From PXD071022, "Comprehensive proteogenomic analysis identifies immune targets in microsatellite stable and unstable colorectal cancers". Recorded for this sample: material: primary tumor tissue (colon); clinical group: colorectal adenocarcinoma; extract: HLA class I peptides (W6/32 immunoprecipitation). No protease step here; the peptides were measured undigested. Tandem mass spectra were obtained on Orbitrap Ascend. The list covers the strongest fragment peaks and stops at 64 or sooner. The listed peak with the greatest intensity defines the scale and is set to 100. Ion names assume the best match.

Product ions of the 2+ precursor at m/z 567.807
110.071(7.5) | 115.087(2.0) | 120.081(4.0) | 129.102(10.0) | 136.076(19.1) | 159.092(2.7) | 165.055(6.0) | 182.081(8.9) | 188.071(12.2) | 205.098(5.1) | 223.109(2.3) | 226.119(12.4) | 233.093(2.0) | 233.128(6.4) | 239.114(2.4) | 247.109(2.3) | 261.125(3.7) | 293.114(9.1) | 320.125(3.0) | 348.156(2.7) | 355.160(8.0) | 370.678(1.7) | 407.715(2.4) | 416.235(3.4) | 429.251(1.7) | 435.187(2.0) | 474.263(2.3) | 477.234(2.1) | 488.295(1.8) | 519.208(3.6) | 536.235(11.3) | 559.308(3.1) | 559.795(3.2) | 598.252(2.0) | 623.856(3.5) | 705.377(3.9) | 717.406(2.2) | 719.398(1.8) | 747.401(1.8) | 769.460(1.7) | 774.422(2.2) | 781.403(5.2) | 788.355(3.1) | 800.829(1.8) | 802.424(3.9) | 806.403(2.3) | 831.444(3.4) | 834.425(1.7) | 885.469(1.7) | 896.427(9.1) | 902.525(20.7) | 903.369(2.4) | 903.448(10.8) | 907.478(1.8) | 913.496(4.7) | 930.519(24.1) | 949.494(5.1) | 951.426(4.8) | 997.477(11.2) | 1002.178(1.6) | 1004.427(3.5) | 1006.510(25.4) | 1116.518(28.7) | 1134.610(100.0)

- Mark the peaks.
  205.098 is y1 +W, 802.424 is y6, 949.494 is y7 +F, 1006.510 is y8 +G, 717.406 is b6, 831.444 is b7 +N, 930.519 is b8 +V, 407.715 is b7-NH3++, 913.496 is b8-NH3, 902.525 is a8, 1134.610 is p, 120.081 is Imm-F, 159.092 is Imm-W

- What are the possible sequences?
  KGFVRENVW (confidence 99%)